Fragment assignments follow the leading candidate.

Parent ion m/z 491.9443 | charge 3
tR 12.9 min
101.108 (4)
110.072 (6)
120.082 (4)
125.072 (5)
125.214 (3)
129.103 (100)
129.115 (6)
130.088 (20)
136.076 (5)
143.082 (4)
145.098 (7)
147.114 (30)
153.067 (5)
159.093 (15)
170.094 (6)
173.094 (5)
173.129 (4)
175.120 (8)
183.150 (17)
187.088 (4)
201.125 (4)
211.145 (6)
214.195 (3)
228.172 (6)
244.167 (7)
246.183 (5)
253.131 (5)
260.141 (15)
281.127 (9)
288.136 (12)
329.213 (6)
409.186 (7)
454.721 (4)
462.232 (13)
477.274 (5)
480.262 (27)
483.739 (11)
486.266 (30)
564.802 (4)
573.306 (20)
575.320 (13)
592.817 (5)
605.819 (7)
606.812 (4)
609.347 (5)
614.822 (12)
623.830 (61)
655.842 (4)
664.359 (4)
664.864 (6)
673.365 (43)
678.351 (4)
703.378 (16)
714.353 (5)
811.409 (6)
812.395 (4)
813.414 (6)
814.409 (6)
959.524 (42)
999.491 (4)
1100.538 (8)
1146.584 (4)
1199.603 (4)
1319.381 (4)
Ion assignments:
y1 +K: 147.114
y2 +V: 246.183
y8: 959.524
y8^2+: 480.262
y9^2+ +W: 573.306
y10^2+ +T: 623.830
y11^2+ +V: 673.365
b2 +KV: 228.172
b10^2+: 614.822
b11^2+ +V: 664.359
y1-H2O: 129.103
y1-NH3: 130.088
b2-NH3: 211.145
b10-H2O^2+: 605.819
b11-NH3^2+: 655.842
a1: 101.108
precursor-NH3^3+: 486.266
int VT-CO: 173.129
int VT: 201.125
int TW-CO: 260.141
int TW: 288.136
imm(R): 129.115
imm(W): 159.093
b11^2+ iso1: 664.864
Possible identities: {"KVTWPTREETVK": "99%"}
Modified residues: none | Elemental formula: C66H108N18O20 | Theoretical neutral mass: 1472.7987 Da | Mass error: +8.4 ppm | Backbone bonds with an ion: 6 of 11 | From protein: Protein translocase subunit SecE (secE, A0A4P6HK99)

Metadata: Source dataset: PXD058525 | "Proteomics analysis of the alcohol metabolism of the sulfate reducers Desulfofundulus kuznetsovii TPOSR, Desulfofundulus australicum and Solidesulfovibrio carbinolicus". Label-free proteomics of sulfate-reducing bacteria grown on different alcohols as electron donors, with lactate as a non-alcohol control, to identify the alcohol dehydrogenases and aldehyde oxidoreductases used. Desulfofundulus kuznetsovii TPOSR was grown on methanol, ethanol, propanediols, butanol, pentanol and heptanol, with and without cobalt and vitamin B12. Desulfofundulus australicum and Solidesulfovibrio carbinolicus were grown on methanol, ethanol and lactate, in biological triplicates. Sample details: material: cells; genotype: wild type; treatment: electron donor: ethanol; dose: 20 mM; medium: sulfate basal medium with cobalt and vitamin B12; time: mid-exponential phase. Protein digestion was performed with trypsin. Mass spectrometer: Orbitrap Exploris 480. Fragmentation method: HCD.